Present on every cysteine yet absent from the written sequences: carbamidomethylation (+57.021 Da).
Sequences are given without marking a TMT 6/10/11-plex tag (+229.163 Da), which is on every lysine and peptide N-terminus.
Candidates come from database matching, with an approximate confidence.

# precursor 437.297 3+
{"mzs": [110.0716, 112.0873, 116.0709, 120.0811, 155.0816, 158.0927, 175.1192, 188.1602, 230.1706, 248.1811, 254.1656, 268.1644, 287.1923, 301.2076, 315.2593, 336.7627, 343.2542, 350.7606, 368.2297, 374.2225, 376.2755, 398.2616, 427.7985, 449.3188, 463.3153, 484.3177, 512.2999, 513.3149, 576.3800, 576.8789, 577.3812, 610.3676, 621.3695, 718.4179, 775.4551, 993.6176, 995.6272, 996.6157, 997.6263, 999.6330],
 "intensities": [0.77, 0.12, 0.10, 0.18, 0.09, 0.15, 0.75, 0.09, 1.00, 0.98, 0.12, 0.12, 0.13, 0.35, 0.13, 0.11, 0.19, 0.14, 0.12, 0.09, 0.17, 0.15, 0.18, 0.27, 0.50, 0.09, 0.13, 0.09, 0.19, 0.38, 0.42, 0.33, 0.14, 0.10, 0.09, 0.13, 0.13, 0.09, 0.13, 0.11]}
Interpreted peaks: y1 (175.1192) | y5 (513.3149) | y6 (610.3676) | y7 2+ (484.3177) | b1 (343.2542) | b2 2+ (350.7606) | b4 2+ (427.7985) | b5 2+ (463.3153) | y1-NH3 (158.0927) | y3-NH3 (368.2297) | a1 (315.2593) | imm(R-NH3) (112.0873) | cleaved tag (230.1706)
Putative peptide: LKPGAPLR
Confidence: secure, 99%
Close rivals: none found
Elemental formula: C55[13C]8H110N14[15N]2O13
Bond coverage: 6 of 7
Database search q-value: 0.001
Species: Homo sapiens
Neutral mass: 1308.869 Da
Order not fixed by the main ion series: P6-L7

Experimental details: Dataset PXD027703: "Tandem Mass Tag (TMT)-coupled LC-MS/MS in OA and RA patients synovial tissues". Sampled organism(s): Homo sapiens. The sample: run type: fraction series; material: synovial tissue; mixed groups: rheumatoid arthritis pools and osteoarthritis pools; extract: high pH reversed-phase peptide fraction. Protease used: trypsin. The fragmentation method was HCD, and the measurements were made on Q Exactive.